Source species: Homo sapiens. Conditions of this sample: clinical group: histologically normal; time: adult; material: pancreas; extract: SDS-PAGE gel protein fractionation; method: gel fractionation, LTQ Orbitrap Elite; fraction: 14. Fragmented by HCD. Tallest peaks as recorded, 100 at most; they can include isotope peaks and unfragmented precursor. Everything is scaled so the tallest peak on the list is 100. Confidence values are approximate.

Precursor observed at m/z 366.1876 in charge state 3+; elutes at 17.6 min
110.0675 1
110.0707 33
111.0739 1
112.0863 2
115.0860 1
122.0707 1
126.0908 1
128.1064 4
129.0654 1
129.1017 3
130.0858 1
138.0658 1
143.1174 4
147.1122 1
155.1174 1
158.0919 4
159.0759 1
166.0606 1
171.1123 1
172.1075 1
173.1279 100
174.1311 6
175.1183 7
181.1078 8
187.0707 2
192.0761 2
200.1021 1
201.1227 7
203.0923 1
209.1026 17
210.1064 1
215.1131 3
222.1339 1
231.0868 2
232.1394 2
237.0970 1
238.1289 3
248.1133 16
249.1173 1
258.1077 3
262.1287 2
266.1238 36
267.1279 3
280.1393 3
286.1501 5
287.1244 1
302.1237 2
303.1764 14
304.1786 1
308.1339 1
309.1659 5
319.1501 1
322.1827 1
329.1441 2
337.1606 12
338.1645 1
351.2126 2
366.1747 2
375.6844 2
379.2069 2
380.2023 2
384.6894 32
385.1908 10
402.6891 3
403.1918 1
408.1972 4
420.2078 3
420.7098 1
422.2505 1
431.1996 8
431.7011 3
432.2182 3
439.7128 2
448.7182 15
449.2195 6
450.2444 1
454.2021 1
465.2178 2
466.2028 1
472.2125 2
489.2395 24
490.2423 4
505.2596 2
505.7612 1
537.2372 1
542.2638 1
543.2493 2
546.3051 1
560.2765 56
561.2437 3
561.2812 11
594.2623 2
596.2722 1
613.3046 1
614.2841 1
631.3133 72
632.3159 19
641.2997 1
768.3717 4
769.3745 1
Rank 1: SLGAHAAGEAGR
Confidence in the match: firm
Molecular formula: C44H73N17O16
Matched intensity: 85%
Cleavages seen: 11 of 11
From protein: Pancreatic triacylglycerol lipase (PNLIP, P16233)
Organism: Homo sapiens
Precursor neutral mass: 1095.541 Da
Order not shown by the fragments: none
Marked peaks: 175.12 = y1 +R; 232.14 = y2 +G; 303.18 = y3 +A; 432.22 = y4 +E; 489.24 = y5 +G; 560.28 = y6 +A; 631.31 = y7 +A; 768.37 = y8 +H; 384.69 = y8^2; 420.21 = y9^2 +A; 448.72 = y10^2 +G; 505.26 = y11^2 +L; 201.12 = b2 +SL; 158.09 = y1-NH3; 215.11 = y2-NH3; 286.15 = y3-NH3; 472.21 = y5-NH3; 542.26 = y6-H2O; 543.25 = y6-NH3; 613.30 = y7-H2O; 614.28 = y7-NH3; 375.68 = y8-H2O^2; 439.71 = y10-H2O^2; 173.13 = a2; 129.07 = GA internal; 143.12 = LG-CO internal; 159.08 = GE-CO internal; 171.11 = LG internal; 181.11 = AH-CO internal; 187.07 = GE internal; 200.10 = AAG internal; 209.10 = AH internal; 258.11 = AGE internal; 266.12 = GAH internal; 280.14 = AHA internal; 329.14 = AAGE internal; 337.16 = GAHA internal; 379.21 = LGAH internal; 110.07 = imm(H); 112.09 = imm(R-NH3); 111.07 = imm(H) 13C; 174.13 = a2 13C; 210.11 = AH internal 13C; 267.13 = GAH internal 13C; 304.18 = y3 13C; 338.16 = GAHA internal 13C; 385.19 = y8^2 13C; 420.71 = y9^2 13C; 449.22 = y10^2 13C; 490.24 = y5 13C; 505.76 = y11^2 13C; 561.28 = y6 13C; 632.32 = y7 13C; 769.37 = y8 13C